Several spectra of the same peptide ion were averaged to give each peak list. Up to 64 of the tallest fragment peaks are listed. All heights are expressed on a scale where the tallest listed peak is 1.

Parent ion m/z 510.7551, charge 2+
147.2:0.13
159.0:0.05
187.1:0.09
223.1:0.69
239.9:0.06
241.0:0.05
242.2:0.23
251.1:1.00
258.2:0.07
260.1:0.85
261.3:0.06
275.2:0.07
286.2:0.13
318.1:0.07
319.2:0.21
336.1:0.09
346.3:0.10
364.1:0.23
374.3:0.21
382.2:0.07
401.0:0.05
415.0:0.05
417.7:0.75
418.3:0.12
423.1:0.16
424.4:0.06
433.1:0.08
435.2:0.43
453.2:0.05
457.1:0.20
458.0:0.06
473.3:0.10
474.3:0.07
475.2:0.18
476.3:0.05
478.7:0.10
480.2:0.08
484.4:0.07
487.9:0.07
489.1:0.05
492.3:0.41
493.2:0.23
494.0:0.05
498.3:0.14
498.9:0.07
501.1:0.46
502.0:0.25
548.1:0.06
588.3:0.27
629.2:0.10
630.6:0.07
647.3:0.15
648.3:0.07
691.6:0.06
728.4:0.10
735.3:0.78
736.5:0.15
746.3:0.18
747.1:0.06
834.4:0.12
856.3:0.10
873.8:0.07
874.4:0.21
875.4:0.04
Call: DAVM[Oxidation]DVVQK
Certainty: 0.99
Formula: C42H73N11O16S
Calculated mass: 1019.4957 Da
Bonds covered: 7 of 8
Protein: Heat shock protein 78, mitochondrial (hsp78, O74402)
Location: 673-681
Protein's organism: Schizosaccharomyces pombe
Order not fixed by the main ion series: D1-A2
Explained peaks: 147.2 = y1, 159.0 = a2, 187.1 = b2, 275.2 = y2, 286.2 = b3, 374.3 = y3, 417.7 = y7^2, 433.1 = b4, 473.3 = y4, 548.1 = b5, 588.3 = y5, 629.2 = b6-H2O, 647.3 = b6, 648.3 = b6 isotope, 728.4 = b7-H2O, 735.3 = y6, 746.3 = b7, 834.4 = y7, 874.4 = b8, 875.4 = b8 isotope

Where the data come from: This sample is of Schizosaccharomyces pombe origin. The technique used to fragment the peptides was CID. Fragment m/z values are accurate only to about 0.5.